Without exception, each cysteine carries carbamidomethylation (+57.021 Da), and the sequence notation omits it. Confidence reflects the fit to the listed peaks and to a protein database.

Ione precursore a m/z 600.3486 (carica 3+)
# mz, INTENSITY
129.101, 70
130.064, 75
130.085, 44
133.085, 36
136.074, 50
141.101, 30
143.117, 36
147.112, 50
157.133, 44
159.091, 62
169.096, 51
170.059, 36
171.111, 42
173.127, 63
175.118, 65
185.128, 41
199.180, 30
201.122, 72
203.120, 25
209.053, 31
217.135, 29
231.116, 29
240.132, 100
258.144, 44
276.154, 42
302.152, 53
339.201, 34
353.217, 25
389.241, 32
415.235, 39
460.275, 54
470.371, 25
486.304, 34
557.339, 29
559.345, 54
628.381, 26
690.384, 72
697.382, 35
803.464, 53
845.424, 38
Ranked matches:
#1 ISGVTPAAVSLLMVAIEK, probability 99%
Mods: none | Cleavages seen: 10 of 17 | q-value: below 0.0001 | Species: Nitrospira moscoviensis | Observed mass: 1798.024 Da
What each peak is:
* 129.101 = y1-H2O
* 130.085 = y1-NH3
* 141.101 = internal PA-CO
* 143.117 = internal AV-CO
* 147.112 = y1
* 157.133 = internal AI-CO
* 169.096 = internal PA
* 171.111 = internal AV
* 173.127 = a2
* 185.128 = internal AI
* 201.122 = b2
* 203.120 = internal MV-CO
* 231.116 = internal MV
* 240.132 = b3-H2O
* 258.144 = b3
* 276.154 = y2
* 302.152 = internal MVA
* 339.201 = b4-H2O
* 389.241 = y3
* 415.235 = internal LMVA
* 460.275 = y4
* 559.345 = y5
* 690.384 = y6
* 697.382 = b8
* 803.464 = y7

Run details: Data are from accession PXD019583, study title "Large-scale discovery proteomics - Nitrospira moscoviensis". The sample analysed here came from Nitrospira moscoviensis. Enzymatic digestion was performed using trypsin. The measurements were made on Q Exactive.